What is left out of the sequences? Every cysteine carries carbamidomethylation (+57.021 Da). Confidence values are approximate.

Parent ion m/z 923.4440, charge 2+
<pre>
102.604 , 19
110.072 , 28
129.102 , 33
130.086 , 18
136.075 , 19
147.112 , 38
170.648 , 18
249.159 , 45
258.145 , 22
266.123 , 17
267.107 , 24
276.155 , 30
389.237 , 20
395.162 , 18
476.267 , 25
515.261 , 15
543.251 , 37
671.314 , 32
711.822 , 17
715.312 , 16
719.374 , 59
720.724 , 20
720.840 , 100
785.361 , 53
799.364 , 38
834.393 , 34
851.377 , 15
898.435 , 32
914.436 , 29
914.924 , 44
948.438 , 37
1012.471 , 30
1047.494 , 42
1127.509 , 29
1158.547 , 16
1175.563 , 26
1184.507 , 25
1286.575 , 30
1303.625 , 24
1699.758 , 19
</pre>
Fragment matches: y1 +K = 147.112 | y2 +E = 276.155 | y3 +L = 389.237 | y4 +S = 476.267 | y6 +GW = 719.374 | y7 +N(+0.98) = 834.393 | y8 +N = 948.438 | y9 +V = 1047.494 | y10 +Q = 1175.563 | y11 +Q = 1303.625 | y12++ +H = 720.840 | y13++ +E = 785.361 | b4 = 543.251 | b5 +Q = 671.314 | b6 +Q = 799.364 | b7 +V = 898.435 | b8 +N = 1012.471 | b9 +N(+0.98) = 1127.509 | b10 +G = 1184.507 | b14 = 1699.758 | y1-H2O = 129.102 | y1-NH3 = 130.086 | y2-H2O = 258.145 | y10-NH3 = 1158.547 | y11-NH3 = 1286.575 | y12-H2O++ = 711.822 | a2 = 249.159 | a4 = 515.261 | precursor-H2O++ = 914.436 | precursor-NH3++ = 914.924 | int. HQ = 266.123 | int. EH = 267.107 | int. EHQ = 395.162 | immonium H = 110.072 | immonium Y = 136.075
Peptide: YIEHQQVNN(+0.98)GWSLEK
Confidence in the match: 99%
Formula: C82H120N22O27
Mass error: +2.2 ppm
Explained intensity: 93%
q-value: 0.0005
Precursor neutral mass: 1844.873 Da

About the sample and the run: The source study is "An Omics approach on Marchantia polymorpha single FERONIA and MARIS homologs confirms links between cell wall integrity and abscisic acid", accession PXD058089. Taxonomy: Marchantia polymorpha. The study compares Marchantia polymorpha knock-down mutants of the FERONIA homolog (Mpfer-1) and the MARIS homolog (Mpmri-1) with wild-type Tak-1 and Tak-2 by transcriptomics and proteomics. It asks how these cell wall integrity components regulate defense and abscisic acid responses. Experimental condition: run type: fraction series; material: thallus with rhizoids; pooled conditions: Tak-1, Tak-2, Mpfer-1, Mpmri-1; extract: strong cation exchange fractionation; fraction: SCX fraction 8. Protease used: trypsin. Tandem mass spectra were obtained on Q Exactive Plus by means of HCD fragmentation.